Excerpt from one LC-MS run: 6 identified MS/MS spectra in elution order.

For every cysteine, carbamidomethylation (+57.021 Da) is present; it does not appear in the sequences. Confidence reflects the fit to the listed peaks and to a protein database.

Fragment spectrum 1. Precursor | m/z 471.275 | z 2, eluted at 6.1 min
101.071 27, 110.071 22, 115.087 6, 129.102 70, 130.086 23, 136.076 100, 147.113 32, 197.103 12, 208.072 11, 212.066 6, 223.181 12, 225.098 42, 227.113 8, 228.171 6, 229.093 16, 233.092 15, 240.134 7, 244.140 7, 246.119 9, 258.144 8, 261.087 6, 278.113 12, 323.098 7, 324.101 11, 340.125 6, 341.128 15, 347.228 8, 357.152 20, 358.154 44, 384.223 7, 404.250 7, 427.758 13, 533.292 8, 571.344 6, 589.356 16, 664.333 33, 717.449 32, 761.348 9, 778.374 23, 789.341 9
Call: SHKLESIK
Chance of being right: 0.99
Stretches of unproven order: L4-E5, S6-I7
Labelled peaks:
immonium H 110.071
y1-H2O 129.102
y1-NH3 130.086
y1 147.113
a2 197.103
b2 225.098
y3 347.228
y7^2 427.758
y5-H2O 571.344
y5 589.356
y6 717.449

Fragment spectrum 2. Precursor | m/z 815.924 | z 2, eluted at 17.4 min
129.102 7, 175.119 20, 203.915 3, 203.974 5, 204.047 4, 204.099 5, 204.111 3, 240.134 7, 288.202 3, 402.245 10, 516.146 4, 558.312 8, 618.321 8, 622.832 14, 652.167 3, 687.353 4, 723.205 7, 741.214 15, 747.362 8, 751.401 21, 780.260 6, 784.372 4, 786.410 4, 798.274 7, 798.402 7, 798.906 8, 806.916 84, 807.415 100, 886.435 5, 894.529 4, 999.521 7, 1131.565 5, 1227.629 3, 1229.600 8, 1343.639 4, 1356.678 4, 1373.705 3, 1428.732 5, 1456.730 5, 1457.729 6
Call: EKEEVIRESENIR
Chance of being right: 0.99
Stretches of unproven order: V5-R7, S9-E10
Labelled peaks:
y1 175.119
b2-H2O 240.134
y2 288.202
y3 402.245
y9^2 558.312
y5 618.321
y10^2 622.832
y11^2 687.353
y6 747.362
y12^2 751.401
parent-H2O^2 806.916
parent-NH3^2 807.415
y7-NH3 886.435
y8-NH3 999.521
y10-NH3 1227.629
b10 1229.600
b11 1343.639
y11-NH3 1356.678
y11 1373.705
a12 1428.732
b12 1456.730
b12 M+1 1457.729

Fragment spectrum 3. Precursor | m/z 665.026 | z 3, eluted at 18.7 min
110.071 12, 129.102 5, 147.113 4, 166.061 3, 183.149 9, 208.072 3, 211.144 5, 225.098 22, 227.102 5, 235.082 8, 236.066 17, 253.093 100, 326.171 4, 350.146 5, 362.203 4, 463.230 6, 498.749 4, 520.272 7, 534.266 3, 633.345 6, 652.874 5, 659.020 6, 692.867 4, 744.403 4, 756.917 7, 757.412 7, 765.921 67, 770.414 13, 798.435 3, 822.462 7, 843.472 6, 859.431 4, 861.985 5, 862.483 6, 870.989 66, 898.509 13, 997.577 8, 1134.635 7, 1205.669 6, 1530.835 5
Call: DHPLPEVAHVKHLSASQK
Chance of being right: 0.99
Stretches of unproven order: D1-H2, P5-E6, H12-L13, S14-A15, S16-Q17
Labelled peaks:
immonium H 110.071
y1-H2O 129.102
y1 147.113
internal-PL-CO 183.149
internal-PL 211.144
a2 225.098
internal-PE 227.102
b2-H2O 235.082
b2 253.093
internal-PEV 326.171
b3 350.146
y3 362.203
b4 463.230
b9^2 498.749
y5 520.272
internal-PEVAH 534.266
y12^2 652.874
parent-H2O^3 659.020
y14-H2O^2 756.917
y14-NH3^2 757.412
y14^2 765.921
y7 770.414
y15^2 822.462
b8 859.431
y16-H2O^2 861.985
y16-NH3^2 862.483
y16^2 870.989
y8 898.509
y9 997.577
y10 1134.635
y11 1205.669
y14 1530.835

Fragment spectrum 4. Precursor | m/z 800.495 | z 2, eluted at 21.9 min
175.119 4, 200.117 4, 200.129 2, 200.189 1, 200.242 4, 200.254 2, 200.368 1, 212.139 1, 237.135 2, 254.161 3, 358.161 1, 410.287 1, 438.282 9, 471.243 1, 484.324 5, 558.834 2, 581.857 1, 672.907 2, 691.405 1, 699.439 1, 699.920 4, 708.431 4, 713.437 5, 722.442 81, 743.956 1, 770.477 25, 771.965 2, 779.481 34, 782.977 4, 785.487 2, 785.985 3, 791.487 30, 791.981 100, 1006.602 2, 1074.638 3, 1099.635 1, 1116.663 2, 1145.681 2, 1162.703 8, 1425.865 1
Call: IAPRPASGPIRPIVR
Chance of being right: 0.90
Stretches of unproven order: P3-R4, P5-R11, P12-V14
Labelled peaks:
y1 175.119
internal-PR 254.161
a4 410.287
b4 438.282
y4 484.324
b11^2 558.834
y11^2 581.857
y13-NH3^2 699.920
y13^2 708.431
b14^2 713.437
y14^2 743.956
parent-H2O^2 791.487
parent-NH3^2 791.981
b11-NH3 1099.635
b11 1116.663
y11-NH3 1145.681
y11 1162.703
b14 1425.865

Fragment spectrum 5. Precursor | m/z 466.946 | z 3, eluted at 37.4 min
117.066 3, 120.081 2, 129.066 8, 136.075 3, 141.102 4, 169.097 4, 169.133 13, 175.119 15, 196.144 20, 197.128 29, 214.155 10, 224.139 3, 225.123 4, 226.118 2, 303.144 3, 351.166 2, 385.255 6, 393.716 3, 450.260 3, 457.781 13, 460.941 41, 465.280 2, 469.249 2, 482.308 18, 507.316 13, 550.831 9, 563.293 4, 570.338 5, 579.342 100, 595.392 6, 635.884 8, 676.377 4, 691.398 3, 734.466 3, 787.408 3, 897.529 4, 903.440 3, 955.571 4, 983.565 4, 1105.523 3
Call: QIGSVYRLPPLR
Chance of being right: 0.99
Stretches of unproven order: Y6-R7, P10-L11
Labelled peaks:
immonium Y 136.075
y1 175.119
a2 214.155
b2-H2O 224.139
b2-NH3 225.123
y3 385.255
b7-H2O^2 393.716
b8-H2O^2 450.260
y7^2 457.781
parent-H2O^3 460.941
y4-NH3 465.280
y4 482.308
y8^2 507.316
y9^2 550.831
y10-H2O^2 570.338
y10^2 579.342
y5 595.392
y11^2 635.884
y6-NH3 734.466
b7-NH3 787.408
y7-NH3 897.529

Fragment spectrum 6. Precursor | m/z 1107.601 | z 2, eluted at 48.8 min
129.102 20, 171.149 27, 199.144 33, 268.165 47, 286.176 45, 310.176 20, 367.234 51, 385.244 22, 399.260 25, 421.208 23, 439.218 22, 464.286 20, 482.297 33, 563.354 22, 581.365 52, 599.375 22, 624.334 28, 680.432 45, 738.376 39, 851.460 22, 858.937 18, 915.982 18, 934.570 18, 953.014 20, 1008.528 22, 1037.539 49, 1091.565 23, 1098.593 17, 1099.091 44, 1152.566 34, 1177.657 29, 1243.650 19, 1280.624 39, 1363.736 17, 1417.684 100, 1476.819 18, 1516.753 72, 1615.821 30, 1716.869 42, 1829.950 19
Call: VVSVLTVVHQDWLNGKEYK
Chance of being right: 0.99
Stretches of unproven order: G15-K16, Y18-K19
Labelled peaks:
y1-H2O 129.102
a2 171.149
b2 199.144
b3-H2O 268.165
b3 286.176
y2 310.176
b4-H2O 367.234
b4 385.244
internal-VSVL 399.260
y3-H2O 421.208
y3 439.218
b6-H2O 581.365
b6 599.375
y5 624.334
b7-H2O 680.432
y6 738.376
y7 851.460
y14^2 858.937
b9 934.570
b17^2 953.014
y17^2 1008.528
y8 1037.539
parent-H2O^2 1098.593
parent-NH3^2 1099.091
y9 1152.566
b11 1177.657
y10 1280.624
b12 1363.736
y11 1417.684
b13 1476.819
y12 1516.753
y13 1615.821
y14 1716.869
y15 1829.950

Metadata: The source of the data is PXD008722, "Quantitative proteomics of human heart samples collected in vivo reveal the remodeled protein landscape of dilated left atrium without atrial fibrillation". The sample comes from Homo sapiens. Sample conditions: material: right atrium biopsy; clinical group: mitral valve regurgitation; fraction: 6. For digestion, trypsin was used. The instrument in this experiment was Q Exactive; ions were fragmented by HCD.